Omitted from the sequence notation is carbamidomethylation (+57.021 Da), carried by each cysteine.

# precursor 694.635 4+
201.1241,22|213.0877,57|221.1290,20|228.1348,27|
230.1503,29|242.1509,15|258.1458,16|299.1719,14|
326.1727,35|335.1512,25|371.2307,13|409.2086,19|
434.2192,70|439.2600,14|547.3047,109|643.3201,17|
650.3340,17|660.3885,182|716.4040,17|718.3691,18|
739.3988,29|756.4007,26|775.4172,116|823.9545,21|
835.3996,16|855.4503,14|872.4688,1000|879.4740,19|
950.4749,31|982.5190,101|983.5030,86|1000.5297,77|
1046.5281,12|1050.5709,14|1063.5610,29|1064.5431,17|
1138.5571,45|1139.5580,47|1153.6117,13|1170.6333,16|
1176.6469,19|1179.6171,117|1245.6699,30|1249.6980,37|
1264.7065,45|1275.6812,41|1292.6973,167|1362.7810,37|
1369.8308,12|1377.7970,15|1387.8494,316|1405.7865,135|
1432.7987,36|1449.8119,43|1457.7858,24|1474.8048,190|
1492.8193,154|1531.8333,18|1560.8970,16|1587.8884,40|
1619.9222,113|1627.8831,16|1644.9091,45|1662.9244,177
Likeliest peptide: TKPTQHSVK(carb)ELLSIGIQPDILVCR, probability 85%
Chemical formula: C121H207N35O37S
Monoisotopic mass: 2774.5113 Da
Bond coverage: 16 of 23
Measured neutral mass: 2774.511 Da
Peak labels: 335.1512 [y2]; 434.2192 [y3]; 547.3047 [y4]; 660.3885 [y5]; 775.4172 [y6]; 872.4688 [y7]; 1000.5297 [y8]; 1170.6333 [y10]; 230.1503 [b2]; 879.4740 [b8]; 1050.5709 [b9]; 1179.6171 [b10]; 1292.6973 [b11]; 1405.7865 [b12]; 1492.8193 [b13]; 1662.9244 [b15]; 855.4503 [y7-17]; 982.5190 [y8-18]; 983.5030 [y8-17]; 1153.6117 [y10-17]; 1275.6812 [b11-17]; 1474.8048 [b13-18]; 1587.8884 [b14-18]; 1644.9091 [b15-18]; 1264.7065 [a11]; 1377.7970 [a12]; 201.1241 [int(LS)]; 213.0877 [int(PD)]; 242.1509 [int(IQ)]; 258.1458 [int(SIG)]; 299.1719 [int(GIQ)]; 326.1727 [int(PDI)]; 371.2307 [int(LSIG)]; 439.2600 [int(PDIL)]

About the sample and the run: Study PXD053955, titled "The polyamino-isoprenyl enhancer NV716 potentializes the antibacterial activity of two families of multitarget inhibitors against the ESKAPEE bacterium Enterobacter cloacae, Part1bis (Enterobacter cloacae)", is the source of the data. Taxon: Enterobacter cloacae. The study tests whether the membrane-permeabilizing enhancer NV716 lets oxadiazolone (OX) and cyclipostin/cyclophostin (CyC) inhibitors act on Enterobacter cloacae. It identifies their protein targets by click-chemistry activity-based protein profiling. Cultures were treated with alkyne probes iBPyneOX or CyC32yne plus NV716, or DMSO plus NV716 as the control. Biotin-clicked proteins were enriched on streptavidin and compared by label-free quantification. Sample details: strain: ATCC 23355; material: cell lysate; extract: streptavidin enrichment of click-labelled proteins. Proteins were digested with trypsin. What were the spectra measured on? Q Exactive Plus. The software merged each recognised isotope cluster into one peak at charge 1.